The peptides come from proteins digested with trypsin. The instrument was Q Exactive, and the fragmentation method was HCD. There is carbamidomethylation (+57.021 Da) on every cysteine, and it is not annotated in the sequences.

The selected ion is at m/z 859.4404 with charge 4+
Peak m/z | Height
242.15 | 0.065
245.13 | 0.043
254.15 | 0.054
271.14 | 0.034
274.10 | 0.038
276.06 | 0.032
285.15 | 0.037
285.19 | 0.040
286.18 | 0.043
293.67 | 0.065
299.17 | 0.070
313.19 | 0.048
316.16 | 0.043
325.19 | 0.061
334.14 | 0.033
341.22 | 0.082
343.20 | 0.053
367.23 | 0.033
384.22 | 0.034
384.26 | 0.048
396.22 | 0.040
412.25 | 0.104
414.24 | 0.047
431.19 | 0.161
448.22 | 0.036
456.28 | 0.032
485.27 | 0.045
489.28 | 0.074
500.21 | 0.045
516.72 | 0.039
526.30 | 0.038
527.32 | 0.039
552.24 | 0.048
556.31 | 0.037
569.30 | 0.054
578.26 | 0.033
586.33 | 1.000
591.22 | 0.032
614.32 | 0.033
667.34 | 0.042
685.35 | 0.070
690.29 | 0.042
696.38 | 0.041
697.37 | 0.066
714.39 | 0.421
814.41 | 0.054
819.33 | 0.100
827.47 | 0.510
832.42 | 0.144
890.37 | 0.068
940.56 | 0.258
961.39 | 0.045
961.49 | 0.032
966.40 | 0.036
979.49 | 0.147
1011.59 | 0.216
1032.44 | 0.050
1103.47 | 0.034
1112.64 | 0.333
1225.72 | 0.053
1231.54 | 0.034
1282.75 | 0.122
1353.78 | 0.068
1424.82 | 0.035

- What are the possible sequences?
  GAVLASDAFFPFADCVEAAAAAGITAIIQPGGSIR
Confidence: confident, 99%

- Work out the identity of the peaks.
  int(IQ) 242.15; int(FP) 245.13; int(AAAG) 271.14; int(ASD) 274.10; int(DC) 276.06; y6-NH3 2+ 285.15; int(ITA) 286.18; y6 2+ 293.67; int(AAGI) 313.19; int(PFA) 316.16; int(DAF) 334.14; b4 341.22; int(AGIT) 343.20; a5 384.26; int(IQPG) 396.22; b5 412.25; y8 2+ 414.24; int(PFAD) 431.19; y5 489.28; y6-NH3 569.30; y6 586.33; int(PFADC) 591.22; b7 614.32; b8-H2O 667.34; b8 685.35; int(PFADCV) 690.29; y7-H2O 696.38; y7-NH3 697.37; y7 714.39; b9-H2O 814.41; y8 827.47; b9 832.42; y9 940.56; b10 979.49; y10 1011.59; y11 1112.64; y12 1225.72; y13 1282.75; y14 1353.78; y15 1424.82